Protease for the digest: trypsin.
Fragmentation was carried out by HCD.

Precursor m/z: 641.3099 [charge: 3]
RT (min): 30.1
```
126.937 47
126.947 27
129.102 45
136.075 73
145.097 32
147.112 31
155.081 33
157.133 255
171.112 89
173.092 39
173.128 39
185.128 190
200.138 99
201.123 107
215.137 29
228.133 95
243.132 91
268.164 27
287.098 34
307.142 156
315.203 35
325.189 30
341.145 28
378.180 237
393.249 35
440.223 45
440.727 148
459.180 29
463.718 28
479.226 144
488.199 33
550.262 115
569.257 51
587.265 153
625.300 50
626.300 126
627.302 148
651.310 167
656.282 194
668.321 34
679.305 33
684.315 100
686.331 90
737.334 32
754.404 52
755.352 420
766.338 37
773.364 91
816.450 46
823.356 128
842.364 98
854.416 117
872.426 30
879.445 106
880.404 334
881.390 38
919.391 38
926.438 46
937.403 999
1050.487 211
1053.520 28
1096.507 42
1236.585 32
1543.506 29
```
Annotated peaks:
  129.102 y1-H2O
  145.097 int TA-CO
  147.112 y1
  155.081 int TA-H2O
  171.112 int AV
  173.092 int TA
  173.128 a2
  201.123 b2
  228.133 int GAV
  287.098 int GGGD
  307.142 y2
  378.180 y3
  479.226 y4
  550.262 y5
  569.257 b6-H2O
  587.265 b6
  651.310 y6
  668.321 y14^2+
  686.331 b7
  755.352 b8-H2O
  766.338 y7
  773.364 b8
  823.356 y8
  854.416 b9-H2O
  872.426 b9
  919.391 y10-H2O
  937.403 y10
  1050.487 y11
  1236.585 y13
Top hit: VTEEGAVSVIGGGDTATAC[+57.0215]K
Probability: 0.99
Formula: C78H132N22O32S
Precursor error: -1.0 ppm
Share of listed intensity explained: 58%
Cleavages seen: 14 of 19